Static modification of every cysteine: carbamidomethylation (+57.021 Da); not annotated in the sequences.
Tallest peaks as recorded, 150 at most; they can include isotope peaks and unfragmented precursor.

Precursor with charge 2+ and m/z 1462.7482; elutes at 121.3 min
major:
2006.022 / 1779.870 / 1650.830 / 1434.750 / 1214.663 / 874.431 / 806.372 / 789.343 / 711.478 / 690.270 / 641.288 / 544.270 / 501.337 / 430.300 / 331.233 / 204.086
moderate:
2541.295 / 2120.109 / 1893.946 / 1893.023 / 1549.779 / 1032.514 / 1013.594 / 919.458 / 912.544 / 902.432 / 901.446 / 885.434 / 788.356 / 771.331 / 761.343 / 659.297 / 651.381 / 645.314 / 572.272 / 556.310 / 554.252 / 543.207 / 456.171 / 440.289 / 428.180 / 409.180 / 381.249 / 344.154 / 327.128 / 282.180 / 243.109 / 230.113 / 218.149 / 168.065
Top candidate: FSETQNVILIETDGYSNTGGSPLAVLAK, 99%
Modifications: none
Chemical formula: C129H206N32O45
Cleavages seen: 14 of 27
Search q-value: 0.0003
Source protein: C3/C5 convertase (si:ch1073-280e3.1, A0A1S3NRD5)
Residues: 405-432
Protein's organism: Salmo salar
Neutral mass: 2923.482 Da
Stretches of unproven order: F1-V7, G14-Y15, S16-N17, G19-S21, P22-L23, A27-K28
Explained peaks: {"711.478": "y7", "1434.750": "y15", "1779.870": "y18", "806.372": "b7", "789.343": "b7-NH3", "2006.022": "y20", "690.270": "b6-NH3", "1214.663": "y13", "331.233": "y3", "430.300": "y4", "1650.830": "y17", "501.337": "y5", "344.154": "internal TQN", "919.458": "b8", "230.113": "internal TQ", "1013.594": "y11", "282.180": "internal PLA", "1549.779": "y16", "902.432": "b8-NH3", "912.544": "y10", "381.249": "internal PLAV", "901.446": "b8-H2O", "788.356": "b7-H2O", "218.149": "y2", "243.109": "internal QN"}

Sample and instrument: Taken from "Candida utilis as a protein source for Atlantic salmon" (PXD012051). Source species: Salmo salar. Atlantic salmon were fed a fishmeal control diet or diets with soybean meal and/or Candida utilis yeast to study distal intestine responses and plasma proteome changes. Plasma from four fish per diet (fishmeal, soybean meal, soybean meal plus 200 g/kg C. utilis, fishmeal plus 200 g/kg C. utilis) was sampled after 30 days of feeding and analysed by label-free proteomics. The sample: material: blood plasma. Protein digestion was performed with trypsin. Measured on Q Exactive.